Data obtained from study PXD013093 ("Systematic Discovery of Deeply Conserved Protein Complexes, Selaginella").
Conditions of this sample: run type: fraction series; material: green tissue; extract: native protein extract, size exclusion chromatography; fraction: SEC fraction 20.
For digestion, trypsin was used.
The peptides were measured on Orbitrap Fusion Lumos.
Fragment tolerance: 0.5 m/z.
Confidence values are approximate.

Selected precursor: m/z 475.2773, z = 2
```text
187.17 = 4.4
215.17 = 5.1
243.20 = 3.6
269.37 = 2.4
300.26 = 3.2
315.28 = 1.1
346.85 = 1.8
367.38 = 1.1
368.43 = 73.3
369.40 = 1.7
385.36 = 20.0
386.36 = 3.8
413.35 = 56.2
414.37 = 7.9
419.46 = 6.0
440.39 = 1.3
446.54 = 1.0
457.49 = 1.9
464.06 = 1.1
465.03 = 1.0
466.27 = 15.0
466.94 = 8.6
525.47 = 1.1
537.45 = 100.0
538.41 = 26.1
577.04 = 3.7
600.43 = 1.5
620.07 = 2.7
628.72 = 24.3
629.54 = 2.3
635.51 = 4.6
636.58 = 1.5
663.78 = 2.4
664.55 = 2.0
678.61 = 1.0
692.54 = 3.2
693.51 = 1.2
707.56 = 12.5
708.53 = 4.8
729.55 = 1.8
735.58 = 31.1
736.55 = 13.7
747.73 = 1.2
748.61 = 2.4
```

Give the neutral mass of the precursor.
The value is 948.540 Da, the product of (m/z − 1.00728) and 2.

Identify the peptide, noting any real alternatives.
LEGIPPAPR, probability 95%

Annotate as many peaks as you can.
mz,ion
215.17,a2
243.20,b2
269.37,y5 2+
300.26,b3
385.36,a4
413.35,b4
414.37,b4 isotope
466.27,prec-H2O 2+
537.45,y5
538.41,y5 isotope
707.56,y7
708.53,y7 isotope

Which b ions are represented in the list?
b2, b3 and b4.

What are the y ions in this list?
y5 and y7.

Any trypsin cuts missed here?
It has none.